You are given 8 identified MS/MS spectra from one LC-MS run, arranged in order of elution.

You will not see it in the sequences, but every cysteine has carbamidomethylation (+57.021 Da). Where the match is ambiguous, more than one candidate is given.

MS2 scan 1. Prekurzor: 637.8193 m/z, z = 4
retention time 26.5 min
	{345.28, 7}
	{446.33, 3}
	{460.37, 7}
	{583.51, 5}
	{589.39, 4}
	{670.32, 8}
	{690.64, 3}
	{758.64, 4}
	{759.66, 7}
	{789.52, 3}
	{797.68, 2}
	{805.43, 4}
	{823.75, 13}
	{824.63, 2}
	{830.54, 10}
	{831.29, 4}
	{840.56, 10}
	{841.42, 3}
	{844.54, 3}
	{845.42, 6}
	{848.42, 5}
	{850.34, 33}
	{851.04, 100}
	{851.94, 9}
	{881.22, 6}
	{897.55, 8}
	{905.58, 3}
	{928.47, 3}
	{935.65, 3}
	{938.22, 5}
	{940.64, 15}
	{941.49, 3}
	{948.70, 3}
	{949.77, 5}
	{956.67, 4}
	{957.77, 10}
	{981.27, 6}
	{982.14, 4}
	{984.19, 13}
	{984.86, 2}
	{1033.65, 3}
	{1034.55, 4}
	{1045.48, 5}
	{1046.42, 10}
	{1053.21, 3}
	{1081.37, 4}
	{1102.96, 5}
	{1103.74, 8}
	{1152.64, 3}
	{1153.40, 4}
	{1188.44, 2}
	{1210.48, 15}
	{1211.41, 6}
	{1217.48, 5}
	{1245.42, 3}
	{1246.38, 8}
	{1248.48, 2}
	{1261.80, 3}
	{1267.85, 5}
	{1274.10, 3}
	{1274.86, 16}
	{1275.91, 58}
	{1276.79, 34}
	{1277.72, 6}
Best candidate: IDSIHSSITGHTLHEDLSEDTIK (prob. 90%)
Modified residues: none | Order not fixed by the main ion series: I1-S6, S7-I8, T9-D16, L17-K23
Identified fragments: y7 805.43, y15++ 848.42, y17++ 948.70

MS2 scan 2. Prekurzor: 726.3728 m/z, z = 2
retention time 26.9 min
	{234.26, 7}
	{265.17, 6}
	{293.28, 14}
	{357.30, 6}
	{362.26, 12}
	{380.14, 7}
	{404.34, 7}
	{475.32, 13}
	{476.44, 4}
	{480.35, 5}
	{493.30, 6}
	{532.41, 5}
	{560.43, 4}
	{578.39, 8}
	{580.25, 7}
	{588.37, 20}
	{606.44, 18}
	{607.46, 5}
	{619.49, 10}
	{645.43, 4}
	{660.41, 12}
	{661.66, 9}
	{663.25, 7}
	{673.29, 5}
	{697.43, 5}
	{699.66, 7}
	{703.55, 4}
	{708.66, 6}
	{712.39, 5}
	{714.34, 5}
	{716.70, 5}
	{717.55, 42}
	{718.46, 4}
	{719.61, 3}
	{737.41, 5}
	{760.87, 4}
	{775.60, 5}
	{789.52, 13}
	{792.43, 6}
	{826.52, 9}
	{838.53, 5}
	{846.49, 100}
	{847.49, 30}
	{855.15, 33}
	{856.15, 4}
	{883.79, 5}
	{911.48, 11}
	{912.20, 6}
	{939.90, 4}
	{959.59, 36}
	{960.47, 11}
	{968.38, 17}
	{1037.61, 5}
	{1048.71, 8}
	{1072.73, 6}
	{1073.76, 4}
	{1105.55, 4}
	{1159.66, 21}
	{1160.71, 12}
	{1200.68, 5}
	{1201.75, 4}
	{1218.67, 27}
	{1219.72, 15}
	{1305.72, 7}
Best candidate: YESLLGEQQGISK (prob. 99%)
Modified residues: none | Order not fixed by the main ion series: Y1-E2
Identified fragments: y2 234.26, a2 265.17, b2 293.28, b3-H2O 362.26, b3 380.14, y4 404.34, b4-H2O 475.32, b4-H2O isotope 476.44, y9++ 480.35, b4 493.30, y5 532.41, a5 578.39, b5-H2O 588.37, b5 606.44, b5 isotope 607.46, b6-H2O 645.43, y6 660.41, p-H2O++ 717.55, y7 789.52, b7 792.43, y8 846.49, y8 isotope 847.49, y9 959.59, y9 isotope 960.47, b9 1048.71, y10 1072.73, y10 isotope 1073.76, b10 1105.55, y11 1159.66, y11 isotope 1160.71, b11-H2O 1200.68, b11 1218.67, b11 isotope 1219.72, b12 1305.72

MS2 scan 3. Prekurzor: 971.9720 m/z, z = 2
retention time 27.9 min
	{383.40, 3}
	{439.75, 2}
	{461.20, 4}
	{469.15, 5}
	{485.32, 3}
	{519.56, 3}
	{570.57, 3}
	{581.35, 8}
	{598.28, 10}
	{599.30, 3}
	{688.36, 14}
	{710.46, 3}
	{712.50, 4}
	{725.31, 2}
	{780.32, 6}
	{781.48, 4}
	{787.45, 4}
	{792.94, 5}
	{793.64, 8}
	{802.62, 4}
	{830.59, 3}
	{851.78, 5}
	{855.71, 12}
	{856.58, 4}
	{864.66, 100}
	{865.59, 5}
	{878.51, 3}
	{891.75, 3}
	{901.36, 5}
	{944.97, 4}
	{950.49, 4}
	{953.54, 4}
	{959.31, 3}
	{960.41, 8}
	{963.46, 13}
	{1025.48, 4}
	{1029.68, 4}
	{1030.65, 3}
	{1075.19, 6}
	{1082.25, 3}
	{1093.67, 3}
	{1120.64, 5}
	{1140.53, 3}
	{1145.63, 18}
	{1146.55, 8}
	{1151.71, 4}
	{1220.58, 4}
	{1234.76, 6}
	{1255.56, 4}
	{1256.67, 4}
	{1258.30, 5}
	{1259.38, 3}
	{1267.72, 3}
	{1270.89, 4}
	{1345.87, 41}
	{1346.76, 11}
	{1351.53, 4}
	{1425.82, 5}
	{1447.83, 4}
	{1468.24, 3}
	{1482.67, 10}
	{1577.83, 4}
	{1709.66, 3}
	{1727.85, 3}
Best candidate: TNPDGISIDENVNINEAK (prob. 99%)
Modified residues: none | Order not fixed by the main ion series: T1-N2, P3-G5, S7-I8, D9-E10, N13-I14, N15-K18
Identified fragments: y4 461.20, b5 485.32, b6-NH3 581.35, b6 598.28, b6 isotope 599.30, y6 688.36, b8-H2O 780.32, y7 787.45, y16-H2O++ 855.71, y16++ 864.66, y8 901.36, b10-NH3 1025.48, y10 1145.63, y10 isotope 1146.55, b12 1255.56, y12 1345.87, y12 isotope 1346.76, b13-H2O 1351.53, b14 1482.67, y16 1727.85

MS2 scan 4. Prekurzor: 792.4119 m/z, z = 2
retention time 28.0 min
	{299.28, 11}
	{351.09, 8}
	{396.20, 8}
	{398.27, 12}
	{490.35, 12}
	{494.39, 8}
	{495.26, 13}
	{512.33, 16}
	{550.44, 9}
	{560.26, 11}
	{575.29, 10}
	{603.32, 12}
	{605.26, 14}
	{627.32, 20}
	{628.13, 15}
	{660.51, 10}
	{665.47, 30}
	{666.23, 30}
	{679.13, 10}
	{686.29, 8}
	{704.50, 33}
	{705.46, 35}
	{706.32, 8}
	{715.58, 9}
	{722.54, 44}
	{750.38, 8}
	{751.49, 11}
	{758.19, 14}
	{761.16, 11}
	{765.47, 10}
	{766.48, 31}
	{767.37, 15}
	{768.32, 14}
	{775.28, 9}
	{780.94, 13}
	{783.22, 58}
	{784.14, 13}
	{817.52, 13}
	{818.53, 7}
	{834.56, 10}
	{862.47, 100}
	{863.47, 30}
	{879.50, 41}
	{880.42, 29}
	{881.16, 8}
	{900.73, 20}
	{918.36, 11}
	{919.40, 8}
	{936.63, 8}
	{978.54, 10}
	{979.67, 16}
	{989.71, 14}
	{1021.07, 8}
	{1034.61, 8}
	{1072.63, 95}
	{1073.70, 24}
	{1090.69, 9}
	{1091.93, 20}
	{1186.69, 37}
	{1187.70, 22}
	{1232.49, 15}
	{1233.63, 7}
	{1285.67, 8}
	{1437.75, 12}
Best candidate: GGIAVNPIPCTEEVK (prob. 99%)
Modified residues: only the fixed ones | Order not fixed by the main ion series: G1-I3, P7-I8, T11-V14
Identified fragments: b4 299.28, b5 398.27, b6-H2O 494.39, b6-NH3 495.26, b6 512.33, y5 605.26, y12++ 679.13, b8-H2O 704.50, b8-NH3 705.46, b8-NH3 isotope 706.32, b8 722.54, y6 765.47, p-H2O++ 783.22, y7 862.47, y7 isotope 863.47, b10 979.67, y9 1072.63, y9 isotope 1073.70, y10 1186.69, y10 isotope 1187.70, y11 1285.67, b14 1437.75

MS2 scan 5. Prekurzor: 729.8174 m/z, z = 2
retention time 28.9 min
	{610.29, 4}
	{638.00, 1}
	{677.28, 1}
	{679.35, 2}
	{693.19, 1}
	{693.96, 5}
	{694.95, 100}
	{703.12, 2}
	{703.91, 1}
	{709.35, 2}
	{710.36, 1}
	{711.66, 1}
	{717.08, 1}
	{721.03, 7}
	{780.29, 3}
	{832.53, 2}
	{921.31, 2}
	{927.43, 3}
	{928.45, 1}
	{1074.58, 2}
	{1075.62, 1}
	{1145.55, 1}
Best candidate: NAQAFFAVCCDR (prob. 90%)
Modified residues: only the fixed ones | Order not fixed by the main ion series: N1-A4, C9-R12
Identified fragments: y4 610.29, b6 679.35, y5 709.35, y5 isotope 710.36, p-H2O++ 721.03, y6 780.29, y7 927.43, y7 isotope 928.45, y8 1074.58, y8 isotope 1075.62

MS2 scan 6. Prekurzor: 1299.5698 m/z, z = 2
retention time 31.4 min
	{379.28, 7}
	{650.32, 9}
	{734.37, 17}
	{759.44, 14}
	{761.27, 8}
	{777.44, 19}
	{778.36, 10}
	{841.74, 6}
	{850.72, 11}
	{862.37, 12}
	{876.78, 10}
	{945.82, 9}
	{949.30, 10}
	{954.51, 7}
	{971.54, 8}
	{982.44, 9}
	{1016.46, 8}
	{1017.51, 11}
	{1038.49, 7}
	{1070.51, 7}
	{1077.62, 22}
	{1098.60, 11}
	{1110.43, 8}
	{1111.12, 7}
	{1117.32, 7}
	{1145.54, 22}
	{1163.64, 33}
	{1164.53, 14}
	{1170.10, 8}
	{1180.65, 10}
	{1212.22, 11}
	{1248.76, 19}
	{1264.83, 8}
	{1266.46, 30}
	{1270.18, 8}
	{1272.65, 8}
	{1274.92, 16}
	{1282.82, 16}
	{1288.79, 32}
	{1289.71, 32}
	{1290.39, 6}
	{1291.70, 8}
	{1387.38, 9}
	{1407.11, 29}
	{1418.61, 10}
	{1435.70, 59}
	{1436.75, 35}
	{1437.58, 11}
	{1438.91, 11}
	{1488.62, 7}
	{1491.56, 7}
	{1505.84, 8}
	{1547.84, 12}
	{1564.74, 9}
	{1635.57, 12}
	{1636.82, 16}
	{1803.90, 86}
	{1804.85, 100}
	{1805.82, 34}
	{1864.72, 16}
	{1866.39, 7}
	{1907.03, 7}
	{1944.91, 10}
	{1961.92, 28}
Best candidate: YSQEEGTPAAEFPDQVDEAVMER (prob. 90%)
Modified residues: none | Order not fixed by the main ion series: Y1-Q3, G6-T7, P8-A9, P13-D17, E18-R23
Identified fragments: b3 379.28, y6 734.37, b7-H2O 777.44, b10-H2O 1016.46, b10-NH3 1017.51, y20++ 1110.43, b11-H2O 1145.54, b11 1163.64, b11 isotope 1164.53, y11 1288.79, y11 isotope 1289.71, p-H2O++ 1290.39, y12-NH3 1418.61, y12 1435.70, y12 isotope 1436.75, b14-NH3 1505.84, y13-NH3 1547.84, y13 1564.74, y14 1635.57, y16 1803.90, y16 isotope 1804.85, b17 1864.72, y18-NH3 1944.91, y18 1961.92

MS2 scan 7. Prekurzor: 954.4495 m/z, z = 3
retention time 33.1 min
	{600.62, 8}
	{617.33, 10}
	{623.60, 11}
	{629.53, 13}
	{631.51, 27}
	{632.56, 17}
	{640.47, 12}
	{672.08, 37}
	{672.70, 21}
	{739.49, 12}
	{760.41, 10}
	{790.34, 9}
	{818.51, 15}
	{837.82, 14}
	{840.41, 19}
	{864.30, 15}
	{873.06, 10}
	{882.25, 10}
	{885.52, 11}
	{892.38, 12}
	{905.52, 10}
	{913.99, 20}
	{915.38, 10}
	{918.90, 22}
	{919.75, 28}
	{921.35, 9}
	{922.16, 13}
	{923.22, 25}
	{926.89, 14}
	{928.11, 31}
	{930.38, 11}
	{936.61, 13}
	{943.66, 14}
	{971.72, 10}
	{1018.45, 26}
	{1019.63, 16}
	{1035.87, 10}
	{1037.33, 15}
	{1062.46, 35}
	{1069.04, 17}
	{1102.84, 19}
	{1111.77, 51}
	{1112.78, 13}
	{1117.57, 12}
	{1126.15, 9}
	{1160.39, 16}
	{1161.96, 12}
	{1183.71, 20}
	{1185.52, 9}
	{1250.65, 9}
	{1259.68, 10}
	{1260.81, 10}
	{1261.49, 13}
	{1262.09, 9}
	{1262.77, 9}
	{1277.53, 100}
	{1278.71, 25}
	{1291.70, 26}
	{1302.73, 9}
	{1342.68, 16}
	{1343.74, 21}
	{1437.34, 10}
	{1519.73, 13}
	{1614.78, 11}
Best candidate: LANNAGVVYTGSAGDEPGAVVEMYDYAK (prob. 90%)
Modified residues: none | Order not fixed by the main ion series: L1-V7, Y9-T10, G11-E16, P17-A19, V21-E22, M23-Y24, D25-K28
Identified fragments: b14-H2O++ 629.53, b7 640.47, y12++ 672.08, b8 739.49, b16++ 760.41, y6 790.34, b19++ 873.06, b9-NH3 885.52, y18++ 930.38, y8 1018.45, y8 isotope 1019.63, y20++ 1062.46, y21++ 1111.77, y9 1117.57, b24++ 1183.71, y12 1342.68, b16 1519.73

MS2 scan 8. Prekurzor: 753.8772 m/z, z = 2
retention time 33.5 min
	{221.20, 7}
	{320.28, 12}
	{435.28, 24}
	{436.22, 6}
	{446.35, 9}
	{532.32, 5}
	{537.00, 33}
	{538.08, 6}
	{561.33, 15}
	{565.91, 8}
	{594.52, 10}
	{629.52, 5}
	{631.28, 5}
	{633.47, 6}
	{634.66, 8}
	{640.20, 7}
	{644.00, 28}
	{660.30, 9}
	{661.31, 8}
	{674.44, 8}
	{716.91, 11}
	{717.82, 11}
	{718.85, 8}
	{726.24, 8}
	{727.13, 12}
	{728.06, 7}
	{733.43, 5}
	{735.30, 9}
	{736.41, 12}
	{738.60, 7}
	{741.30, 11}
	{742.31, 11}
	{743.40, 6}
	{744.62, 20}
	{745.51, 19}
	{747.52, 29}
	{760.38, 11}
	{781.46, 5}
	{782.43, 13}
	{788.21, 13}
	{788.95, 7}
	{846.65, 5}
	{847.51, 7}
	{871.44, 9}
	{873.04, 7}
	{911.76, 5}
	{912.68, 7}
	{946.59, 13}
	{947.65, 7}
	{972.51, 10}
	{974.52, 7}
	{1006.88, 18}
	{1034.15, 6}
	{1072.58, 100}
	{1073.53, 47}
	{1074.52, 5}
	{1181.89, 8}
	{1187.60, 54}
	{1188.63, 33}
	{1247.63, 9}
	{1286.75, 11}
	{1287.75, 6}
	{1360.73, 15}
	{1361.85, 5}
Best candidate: GYVDPEVSVDWLK (prob. 99%)
Modified residues: none | Order not fixed by the main ion series: G1-Y2
Identified fragments: b2 221.20, b3 320.28, b4 435.28, b4 isotope 436.22, y3 446.35, b5 532.32, y9++ 537.00, y4 561.33, y10++ 594.52, a6 633.47, y11++ 644.00, y6 747.52, b7 760.38, y7 846.65, b8 847.51, b9 946.59, b9 isotope 947.65, y9 1072.58, y9 isotope 1073.53, y10 1187.60, y10 isotope 1188.63, b11 1247.63, y11 1286.75, y11 isotope 1287.75, b12 1360.73, b12 isotope 1361.85

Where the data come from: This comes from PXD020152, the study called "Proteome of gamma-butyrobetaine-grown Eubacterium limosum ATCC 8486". organism=Eubacterium limosum. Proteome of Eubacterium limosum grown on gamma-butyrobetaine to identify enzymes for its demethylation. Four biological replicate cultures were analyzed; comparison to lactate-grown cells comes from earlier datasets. The sample: strain: ATCC 8486; genome: CP019962.1; material: cells; treatment: gamma-butyrobetaine as growth substrate; dose: 50 mM; medium: defined anaerobic low salt medium. Proteolysis: trypsin. The data come from Orbitrap Fusion. Expect fragment mass errors of up to 0.5 m/z.